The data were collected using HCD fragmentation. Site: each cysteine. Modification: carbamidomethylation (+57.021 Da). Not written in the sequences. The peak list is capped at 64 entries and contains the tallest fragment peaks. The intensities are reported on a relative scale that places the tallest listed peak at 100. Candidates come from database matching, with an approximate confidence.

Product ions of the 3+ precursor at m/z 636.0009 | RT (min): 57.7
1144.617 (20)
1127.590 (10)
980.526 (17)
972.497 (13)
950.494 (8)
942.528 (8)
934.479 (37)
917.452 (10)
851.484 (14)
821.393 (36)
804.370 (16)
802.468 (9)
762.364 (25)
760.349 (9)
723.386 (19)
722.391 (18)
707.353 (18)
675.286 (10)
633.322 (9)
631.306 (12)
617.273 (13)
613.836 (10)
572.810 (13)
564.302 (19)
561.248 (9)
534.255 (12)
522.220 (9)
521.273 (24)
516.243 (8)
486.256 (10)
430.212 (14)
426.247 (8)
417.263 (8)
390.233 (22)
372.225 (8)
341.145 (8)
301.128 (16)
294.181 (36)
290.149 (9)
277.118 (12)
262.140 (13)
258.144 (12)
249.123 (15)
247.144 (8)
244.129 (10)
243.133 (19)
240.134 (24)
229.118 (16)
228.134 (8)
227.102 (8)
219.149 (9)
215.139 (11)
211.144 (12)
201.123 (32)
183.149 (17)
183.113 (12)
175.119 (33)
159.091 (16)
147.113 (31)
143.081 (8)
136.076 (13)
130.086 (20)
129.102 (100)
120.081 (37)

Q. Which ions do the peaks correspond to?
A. 120.081 = F immonium, 129.102 = y1-H2O+, 130.086 = y1-NH3+, 147.113 = y1+, 159.091 = W immonium, 183.149 = int PL-CO, 201.123 = a2+, 211.144 = int PL, 227.102 = int EP, 228.134 = int LN, 229.118 = b2+, 240.134 = int EK-H2O, 244.129 = y2-H2O+, 249.123 = int EF-CO, 258.144 = int EK, 262.140 = y2+, 277.118 = int EF, 301.128 = int NW, 372.225 = y3-H2O+, 390.233 = y3+, 430.212 = b7++, 486.256 = b4+, 521.273 = y4+, 534.255 = int EKEF, 561.248 = int WMKD, 564.302 = y9-NH3++, 572.810 = y9++, 633.322 = b5+, 707.353 = y5+, 762.364 = b6+, 804.370 = y6-NH3+, 821.393 = y6+, 917.452 = y7-NH3+, 934.479 = y7+, 972.497 = b8+, 1127.590 = y9-NH3+, 1144.617 = y9+

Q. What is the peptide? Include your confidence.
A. VEKEFEPLLNWMKDK
Match probability: 99%

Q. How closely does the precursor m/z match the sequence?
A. Computed m/z 635.9975, giving +5.4 ppm error.

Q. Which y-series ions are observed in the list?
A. y1, y2, y3, y4, y5, y6, y7 and y9.